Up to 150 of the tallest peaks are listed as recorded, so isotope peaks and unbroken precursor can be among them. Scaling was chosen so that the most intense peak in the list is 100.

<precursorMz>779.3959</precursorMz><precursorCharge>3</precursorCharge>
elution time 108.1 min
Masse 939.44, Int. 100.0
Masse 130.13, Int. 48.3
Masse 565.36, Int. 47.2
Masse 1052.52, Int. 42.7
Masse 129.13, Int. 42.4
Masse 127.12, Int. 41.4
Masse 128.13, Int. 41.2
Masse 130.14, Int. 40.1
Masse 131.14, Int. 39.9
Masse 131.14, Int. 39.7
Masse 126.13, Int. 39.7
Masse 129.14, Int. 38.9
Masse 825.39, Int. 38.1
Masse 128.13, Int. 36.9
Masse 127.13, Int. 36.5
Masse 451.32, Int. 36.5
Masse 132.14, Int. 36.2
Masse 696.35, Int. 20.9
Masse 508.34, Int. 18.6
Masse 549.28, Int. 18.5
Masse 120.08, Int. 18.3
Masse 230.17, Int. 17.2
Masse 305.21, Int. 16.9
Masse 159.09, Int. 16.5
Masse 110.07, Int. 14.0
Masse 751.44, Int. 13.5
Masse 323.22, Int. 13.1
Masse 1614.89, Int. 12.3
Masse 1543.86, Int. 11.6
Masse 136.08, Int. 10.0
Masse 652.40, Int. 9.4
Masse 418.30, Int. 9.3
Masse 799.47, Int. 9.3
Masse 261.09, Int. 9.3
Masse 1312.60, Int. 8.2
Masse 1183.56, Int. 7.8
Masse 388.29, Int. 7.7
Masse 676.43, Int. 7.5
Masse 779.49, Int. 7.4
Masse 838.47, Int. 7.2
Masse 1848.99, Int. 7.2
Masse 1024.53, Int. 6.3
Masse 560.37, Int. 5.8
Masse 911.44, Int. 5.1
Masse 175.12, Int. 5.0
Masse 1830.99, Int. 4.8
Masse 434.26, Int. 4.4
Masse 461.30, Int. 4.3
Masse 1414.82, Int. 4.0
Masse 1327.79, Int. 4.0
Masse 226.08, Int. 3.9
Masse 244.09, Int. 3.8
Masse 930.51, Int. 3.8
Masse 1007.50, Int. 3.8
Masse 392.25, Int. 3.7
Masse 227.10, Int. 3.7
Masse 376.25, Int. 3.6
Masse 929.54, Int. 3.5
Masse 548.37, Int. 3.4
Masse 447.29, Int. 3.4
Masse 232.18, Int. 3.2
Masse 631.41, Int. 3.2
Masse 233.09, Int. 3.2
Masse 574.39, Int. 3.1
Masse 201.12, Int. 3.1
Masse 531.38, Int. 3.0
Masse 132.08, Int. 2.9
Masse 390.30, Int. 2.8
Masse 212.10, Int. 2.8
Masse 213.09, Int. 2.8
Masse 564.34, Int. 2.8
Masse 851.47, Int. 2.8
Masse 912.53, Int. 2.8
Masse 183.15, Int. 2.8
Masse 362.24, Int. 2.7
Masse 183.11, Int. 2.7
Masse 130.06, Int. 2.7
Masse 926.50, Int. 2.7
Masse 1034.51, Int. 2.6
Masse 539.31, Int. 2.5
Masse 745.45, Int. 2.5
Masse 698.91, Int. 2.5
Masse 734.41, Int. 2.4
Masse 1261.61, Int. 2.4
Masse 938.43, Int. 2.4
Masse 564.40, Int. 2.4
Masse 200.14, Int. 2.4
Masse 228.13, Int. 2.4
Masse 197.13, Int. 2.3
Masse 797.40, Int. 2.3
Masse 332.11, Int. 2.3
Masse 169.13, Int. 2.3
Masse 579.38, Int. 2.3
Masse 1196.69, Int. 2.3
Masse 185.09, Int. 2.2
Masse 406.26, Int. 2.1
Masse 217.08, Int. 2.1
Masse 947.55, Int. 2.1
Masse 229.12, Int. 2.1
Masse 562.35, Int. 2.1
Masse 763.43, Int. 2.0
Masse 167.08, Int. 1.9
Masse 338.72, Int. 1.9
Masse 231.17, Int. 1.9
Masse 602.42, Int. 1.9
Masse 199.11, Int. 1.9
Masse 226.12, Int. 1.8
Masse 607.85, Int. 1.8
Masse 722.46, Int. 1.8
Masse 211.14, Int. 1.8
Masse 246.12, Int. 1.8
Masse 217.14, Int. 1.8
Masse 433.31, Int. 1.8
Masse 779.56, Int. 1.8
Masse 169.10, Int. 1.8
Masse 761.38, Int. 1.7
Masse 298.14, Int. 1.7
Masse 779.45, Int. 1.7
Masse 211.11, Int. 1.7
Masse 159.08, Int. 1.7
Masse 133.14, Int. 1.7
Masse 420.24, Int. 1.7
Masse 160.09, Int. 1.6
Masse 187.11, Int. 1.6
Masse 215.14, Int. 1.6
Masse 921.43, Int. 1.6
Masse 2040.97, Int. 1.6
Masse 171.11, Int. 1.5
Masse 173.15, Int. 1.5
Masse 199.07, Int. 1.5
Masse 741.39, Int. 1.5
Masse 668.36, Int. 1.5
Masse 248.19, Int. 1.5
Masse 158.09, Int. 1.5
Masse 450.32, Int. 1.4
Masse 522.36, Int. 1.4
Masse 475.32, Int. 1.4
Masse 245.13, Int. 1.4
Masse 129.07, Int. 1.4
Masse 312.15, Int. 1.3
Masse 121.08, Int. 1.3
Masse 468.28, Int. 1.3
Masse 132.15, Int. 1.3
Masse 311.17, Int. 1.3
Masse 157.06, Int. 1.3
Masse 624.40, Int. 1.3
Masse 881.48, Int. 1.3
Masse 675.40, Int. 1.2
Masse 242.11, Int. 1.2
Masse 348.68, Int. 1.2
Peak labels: immonium F 120.08, immonium F M+1 121.08, tag reporter 126.13, tag reporter 127.12, tag reporter 127.13, tag reporter 128.13, tag reporter 128.13, tag reporter 129.13, tag reporter 129.14, tag reporter 130.13, tag reporter 130.14, tag reporter 131.14, tag reporter 131.14, tag reporter 132.14, tag reporter 132.15, tag reporter 133.14, immonium W 159.09, immonium W M+1 160.09, int(VS-H2O) 169.10, int(VS) 187.11, int(NI-CO) 200.14, int(EV-CO) 201.12, int(EV-H2O) 211.11, int(IM-CO) 217.14, int(EN-H2O) 226.08, int(NI) 228.13, int(EV) 229.12, int(ME-CO) 233.09, int(EN) 244.09, int(IM) 245.13, int(ME) 261.09, intact tag 305.21, a1 406.26, y1-H2O 433.31, b1 434.26, y1 451.32, y2 508.34, b2 549.28, y3 565.36, a3 668.36, b3 696.35, y4-NH3 734.41, y4 751.44, a4 797.40, b4 825.39, y5 838.47, a5 911.44, b5 939.44, a6 1024.53, b6-H2O 1034.51, b6 1052.52, b7 1183.56, b8 1312.60
Match: [TMTpro]-EDFENIMEVSSWGGK[TMTpro]
Confidence: 0.99
Alternatives: none found
PTMs: a TMTpro tag on the N-terminus and a TMTpro tag on K15
Error: +0.3 ppm
Intensity explained: 74%
Backbone bonds with an ion: 13 of 14
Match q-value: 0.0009
Organism: Mus musculus
Residues the ladder does not order: V9-S10

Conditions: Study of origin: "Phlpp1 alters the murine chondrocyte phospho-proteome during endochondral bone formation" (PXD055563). The sample was sourced from Mus musculus. Proteolytic enzyme: trypsin. Data acquired on Orbitrap Fusion Lumos.